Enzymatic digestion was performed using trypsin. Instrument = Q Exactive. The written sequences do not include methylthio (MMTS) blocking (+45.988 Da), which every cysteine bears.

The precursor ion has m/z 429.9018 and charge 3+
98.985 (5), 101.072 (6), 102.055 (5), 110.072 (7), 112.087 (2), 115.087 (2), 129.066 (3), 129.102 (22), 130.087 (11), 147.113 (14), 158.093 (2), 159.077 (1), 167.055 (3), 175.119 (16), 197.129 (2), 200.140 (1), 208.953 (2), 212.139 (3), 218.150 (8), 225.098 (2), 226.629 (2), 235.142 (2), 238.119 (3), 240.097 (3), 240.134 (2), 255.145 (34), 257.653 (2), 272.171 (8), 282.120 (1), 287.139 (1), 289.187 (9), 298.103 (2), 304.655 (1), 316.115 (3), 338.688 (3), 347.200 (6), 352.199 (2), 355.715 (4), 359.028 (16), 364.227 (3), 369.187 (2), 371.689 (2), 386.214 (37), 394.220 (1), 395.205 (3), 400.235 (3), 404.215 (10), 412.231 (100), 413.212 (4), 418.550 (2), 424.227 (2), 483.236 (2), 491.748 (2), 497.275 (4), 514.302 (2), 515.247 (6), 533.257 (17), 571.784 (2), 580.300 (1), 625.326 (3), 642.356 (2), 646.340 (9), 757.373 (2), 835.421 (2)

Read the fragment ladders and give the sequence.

The 3+ precursor ion, m/z 429.9018, has neutral mass 1286.684 Da.

y ladder as read from the C-terminus, with water plus a proton (19.018) as the base:
y1 147.113: +128.095 = K
y2 218.150: +71.037 = A
y3 289.187: +71.037 = A
y4 404.215: +115.028 = D
y5 533.257: +129.042 = E
y6 646.340: +113.083 = L/I
End of the y ladder to MH+: 641.35 = an unassigned stretch

b ladder, starting at 1.007 for a proton, read from the N-terminus:
b 514.302: +513.295 = an unassigned stretch
b 642.356: +128.054 = Q

So far the sequence reads (513.295 Da)QLEDAAK, with masses in place of the unread parts. Any L could be I.

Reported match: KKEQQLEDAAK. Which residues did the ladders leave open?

513.295 Da is KKEQ, whose residues add up to 513.291.
Calculated mass 1286.683 Da; observed 1286.684 Da.

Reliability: high, 99%
Peak identities: y1 147.113; y2 218.150; y3 289.187; y4 404.215; y5 533.257; y6 646.340; y10++ 580.300; b2++ 129.102; b4 514.302; b4++ 257.653; b5 642.356; y1-NH3 130.087; y2-H2O 200.140; y5-H2O 515.247; y7-NH3 757.373; y10-NH3++ 571.784; b4-NH3 497.275; b5-NH3 625.326; b8-NH3++ 491.748; prec-NH3+++ 424.227; int. EDA-H2O 298.103; int. EDA 316.115; immonium Q 101.072; immonium E 102.055